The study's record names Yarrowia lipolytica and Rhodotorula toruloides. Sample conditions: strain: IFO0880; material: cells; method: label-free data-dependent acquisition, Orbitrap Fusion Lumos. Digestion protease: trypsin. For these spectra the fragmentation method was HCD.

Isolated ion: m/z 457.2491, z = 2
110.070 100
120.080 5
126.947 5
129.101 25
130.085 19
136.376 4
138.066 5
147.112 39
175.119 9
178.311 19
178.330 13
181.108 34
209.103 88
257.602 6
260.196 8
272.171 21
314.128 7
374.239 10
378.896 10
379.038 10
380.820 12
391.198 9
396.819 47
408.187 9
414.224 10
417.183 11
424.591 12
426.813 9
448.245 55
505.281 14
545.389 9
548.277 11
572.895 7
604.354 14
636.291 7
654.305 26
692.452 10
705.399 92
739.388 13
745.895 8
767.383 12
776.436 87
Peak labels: y1+ (147.112), y2+ (260.196), y4+ (374.239), y5+ (505.281), y6+ (604.354), y7+ (705.399), y8+ (776.436), b2+ (209.103), b7+ (654.305), b8+ (767.383), y1-H2O+ (129.101), y1-NH3+ (130.085), b7-H2O+ (636.291), a2+ (181.108), a8+ (739.388), precursor-H2O++ (448.245), imm. H (110.070)
Match: HATVMGGLK
Estimated confidence: almost certain
Also possible: nothing close
Modifications: none; Formula: C39H68N12O11S; Theoretical neutral mass: 912.4851 Da; Precursor error: -1.6 ppm; Share of listed intensity explained: 70%; Bonds covered: 7 of 8; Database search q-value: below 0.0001; Order taken from the database: none